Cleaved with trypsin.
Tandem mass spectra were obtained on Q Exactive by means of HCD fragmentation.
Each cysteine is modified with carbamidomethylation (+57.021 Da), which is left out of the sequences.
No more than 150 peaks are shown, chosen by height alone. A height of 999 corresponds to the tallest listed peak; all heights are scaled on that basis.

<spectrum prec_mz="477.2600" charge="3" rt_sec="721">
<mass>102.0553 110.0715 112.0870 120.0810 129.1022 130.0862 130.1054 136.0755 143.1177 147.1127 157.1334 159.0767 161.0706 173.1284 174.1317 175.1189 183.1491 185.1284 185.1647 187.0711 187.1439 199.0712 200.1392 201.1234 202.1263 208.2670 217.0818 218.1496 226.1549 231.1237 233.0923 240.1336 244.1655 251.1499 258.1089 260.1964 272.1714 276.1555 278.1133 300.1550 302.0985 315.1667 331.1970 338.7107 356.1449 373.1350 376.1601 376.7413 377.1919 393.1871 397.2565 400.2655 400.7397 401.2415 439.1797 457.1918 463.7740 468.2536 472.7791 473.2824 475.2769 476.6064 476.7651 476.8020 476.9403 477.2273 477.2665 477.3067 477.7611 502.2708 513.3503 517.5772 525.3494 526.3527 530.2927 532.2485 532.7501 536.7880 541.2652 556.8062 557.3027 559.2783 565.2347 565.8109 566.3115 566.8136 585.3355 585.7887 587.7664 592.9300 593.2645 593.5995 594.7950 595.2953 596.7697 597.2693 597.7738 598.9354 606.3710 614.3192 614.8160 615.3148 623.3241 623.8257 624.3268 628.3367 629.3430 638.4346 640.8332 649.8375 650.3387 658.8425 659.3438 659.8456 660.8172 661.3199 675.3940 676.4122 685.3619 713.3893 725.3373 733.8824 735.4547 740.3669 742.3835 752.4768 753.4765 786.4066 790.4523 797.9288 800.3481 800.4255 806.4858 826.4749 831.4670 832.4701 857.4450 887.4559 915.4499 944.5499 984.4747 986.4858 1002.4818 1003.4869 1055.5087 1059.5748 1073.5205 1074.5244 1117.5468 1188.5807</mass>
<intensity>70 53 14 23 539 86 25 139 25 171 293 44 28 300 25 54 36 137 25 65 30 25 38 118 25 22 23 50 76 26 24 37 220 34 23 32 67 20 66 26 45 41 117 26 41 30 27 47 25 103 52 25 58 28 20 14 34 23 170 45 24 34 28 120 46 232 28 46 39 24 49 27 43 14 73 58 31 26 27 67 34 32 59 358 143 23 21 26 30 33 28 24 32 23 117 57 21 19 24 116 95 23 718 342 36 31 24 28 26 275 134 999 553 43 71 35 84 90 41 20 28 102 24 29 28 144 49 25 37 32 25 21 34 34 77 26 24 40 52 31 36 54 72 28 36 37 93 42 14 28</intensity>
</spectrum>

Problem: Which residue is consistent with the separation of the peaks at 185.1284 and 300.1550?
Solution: Between the peaks lies a gap of 115.0266, matching aspartate (D), for which the residue mass is 115.0269.

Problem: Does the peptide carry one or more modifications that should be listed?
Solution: Nope.

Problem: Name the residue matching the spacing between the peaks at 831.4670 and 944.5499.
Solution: A residue mass of 113.0841, that of leucine or isoleucine (L/I), matches the observed gap of 113.0829.

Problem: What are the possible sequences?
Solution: IADADLSRKESPK
ID confidence: 0.99

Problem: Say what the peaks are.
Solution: 102.0553 [imm. E], 112.0870 [imm. R-NH3], 129.1022 [y1-H2O], 130.0862 [y1-NH3], 130.1054 [y1-H2O iso1], 147.1127 [y1], 157.1334 [a2], 159.0767 [int AD-CO], 173.1284 [int LS-CO], 174.1317 [int LS-CO iso1], 185.1284 [b2], 187.0711 [int AD], 199.0712 [int ES-H2O], 201.1234 [int LS], 202.1263 [int LS iso1], 217.0818 [int ES], 226.1549 [y2-H2O], 244.1655 [y2], 258.1089 [int ADA], 300.1550 [b3], 302.0985 [int DAD], 331.1970 [y3], 373.1350 [int ADAD], 463.7740 [y8-H2O 2+], 472.7791 [y8 2+], 473.2824 [y8 2+ iso1], 530.2927 [y9 2+], 556.8062 [y10-H2O 2+], 557.3027 [y10-H2O 2+ iso1], 565.8109 [y10 2+], 566.3115 [y10 2+ iso1], 566.8136 [y10 2+ iso2], 614.3192 [y11-H2O 2+], 614.8160 [y11-H2O 2+ iso1], 615.3148 [y11-H2O 2+ iso2], 623.3241 [y11 2+], 623.8257 [y11 2+ iso1], 624.3268 [y11 2+ iso2], 649.8375 [y12-H2O 2+], 650.3387 [y12-H2O 2+ iso1], 658.8425 [y12 2+], 659.3438 [y12 2+ iso1], 659.8456 [y12 2+ iso2], 831.4670 [y7], 832.4701 [y7 iso1], 944.5499 [y8], 1059.5748 [y9]

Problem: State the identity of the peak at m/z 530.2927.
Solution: m/z 530.2927: y9 2+, the last 9 residues (DLSRKESPK), charge 2+.

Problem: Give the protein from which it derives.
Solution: Isoform 3 of Aspartyl/asparaginyl beta-hydroxylase (ASPH, Q12797-3), residues 148 to 160.

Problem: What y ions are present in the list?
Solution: y1, y2, y3, y7, y8, y9, y10, y11 and y12.